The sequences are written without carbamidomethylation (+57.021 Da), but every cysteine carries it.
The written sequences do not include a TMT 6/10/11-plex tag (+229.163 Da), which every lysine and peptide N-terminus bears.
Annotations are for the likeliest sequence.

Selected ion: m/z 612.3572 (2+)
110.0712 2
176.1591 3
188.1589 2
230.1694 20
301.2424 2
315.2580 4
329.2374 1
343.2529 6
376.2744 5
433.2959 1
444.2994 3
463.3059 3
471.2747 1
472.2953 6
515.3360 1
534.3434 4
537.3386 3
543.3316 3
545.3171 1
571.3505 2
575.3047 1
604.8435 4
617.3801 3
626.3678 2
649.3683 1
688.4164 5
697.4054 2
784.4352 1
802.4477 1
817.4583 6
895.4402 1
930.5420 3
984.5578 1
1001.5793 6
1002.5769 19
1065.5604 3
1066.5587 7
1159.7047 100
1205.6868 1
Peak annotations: 230.1694 = tag ion | 315.2580 = a1 | 343.2529 = b1 | 376.2744 = y1 | 444.2994 = a2 | 463.3059 = y2 | 472.2953 = b2 | 515.3360 = a3 | 534.3434 = y3 | 543.3316 = b3 | 617.3801 = y4-CH4SO | 626.3678 = b4-CH4SO | 688.4164 = y5-CH4SO | 697.4054 = b5-CH4SO | 784.4352 = b6-CH4SO | 817.4583 = y6-CH4SO
Top candidate: LEAM(+15.99)ASK 90%
Chemical formula: C47[13C]8H96N10[15N]2O16S; Precursor error: +0.1 ppm; Intensity explained: 31%; Bonds covered: 6 of 6; Protein: Adenylyl cyclase-associated protein (NEMVEDRAFT_v1g161560, A7RQH5); Protein positions: 19-25; Neutral mass: 1222.700 Da

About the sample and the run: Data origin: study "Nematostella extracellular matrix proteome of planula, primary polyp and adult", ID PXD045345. The sample is from Nematostella vectensis. The study defines the extracellular matrix proteome (matrisome) of the sea anemone Nematostella vectensis and how it changes across life stages. Decellularized mesoglea from planula larvae (3 dpf), primary polyps (10 dpf) and adults was analysed in biological triplicates by TMT9plex quantitative proteomics with high pH fractionation. The sample: material: decellularized mesoglea (extracellular matrix). Protease: trypsin. Acquired on Q Exactive.